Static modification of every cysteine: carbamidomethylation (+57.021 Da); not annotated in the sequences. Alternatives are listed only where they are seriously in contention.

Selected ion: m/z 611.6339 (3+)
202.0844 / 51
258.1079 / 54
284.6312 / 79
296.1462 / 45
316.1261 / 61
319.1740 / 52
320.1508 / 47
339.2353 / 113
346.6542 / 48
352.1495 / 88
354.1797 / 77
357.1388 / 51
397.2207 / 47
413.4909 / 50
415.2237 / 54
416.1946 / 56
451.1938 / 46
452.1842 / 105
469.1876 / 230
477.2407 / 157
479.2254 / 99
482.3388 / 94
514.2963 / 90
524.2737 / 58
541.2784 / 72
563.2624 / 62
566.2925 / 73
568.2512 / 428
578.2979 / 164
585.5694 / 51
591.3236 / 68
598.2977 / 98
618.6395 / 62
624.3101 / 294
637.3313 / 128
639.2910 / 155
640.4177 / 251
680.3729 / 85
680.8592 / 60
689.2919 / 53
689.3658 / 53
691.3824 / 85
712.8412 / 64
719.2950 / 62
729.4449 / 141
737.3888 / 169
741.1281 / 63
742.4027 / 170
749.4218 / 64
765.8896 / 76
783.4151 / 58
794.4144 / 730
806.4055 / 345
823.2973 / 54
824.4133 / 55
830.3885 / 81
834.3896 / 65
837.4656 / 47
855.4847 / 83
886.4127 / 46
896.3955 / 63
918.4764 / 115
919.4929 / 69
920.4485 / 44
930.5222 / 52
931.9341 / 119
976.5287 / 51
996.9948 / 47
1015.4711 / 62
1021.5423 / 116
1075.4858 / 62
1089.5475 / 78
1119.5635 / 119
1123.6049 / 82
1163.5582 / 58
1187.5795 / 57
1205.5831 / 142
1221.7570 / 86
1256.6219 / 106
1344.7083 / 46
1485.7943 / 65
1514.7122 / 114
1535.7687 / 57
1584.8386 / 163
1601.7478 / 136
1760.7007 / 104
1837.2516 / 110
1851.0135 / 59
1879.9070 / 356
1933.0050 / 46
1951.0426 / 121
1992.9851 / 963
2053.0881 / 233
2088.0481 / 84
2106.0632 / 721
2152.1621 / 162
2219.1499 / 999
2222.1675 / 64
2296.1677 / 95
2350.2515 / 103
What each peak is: y4 = 479.23, y5 = 578.30, y6 = 691.38, y7 = 806.41, y8 = 919.49, b4 = 469.19, b5 = 568.25, b5(2+) = 284.63, b6 = 639.29, b6(2+) = 320.15, y5-CH4SO = 514.30, y10-H2O = 1089.55, b9-H2O = 896.40
Sequences that fit:
1. HSPM(ox)VASSTLDIVM(ox)ANK (99%)
Modifications: oxidation on M4 and oxidation on M14 | Theoretical neutral mass: 1831.8808 Da | Precursor error: -0.5 ppm

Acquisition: This sample is of Mus musculus origin. Experimental condition: treatment: proximity-dependent biotinylation of Lima1 interactors; extract: anti-biotin antibody enrichment of biotinylated peptides. The protease here was trypsin. The spectra were recorded on timsTOF Pro. These are deconvoluted peaks, so an ion of higher charge, the precursor included, can appear at its 1+ m/z.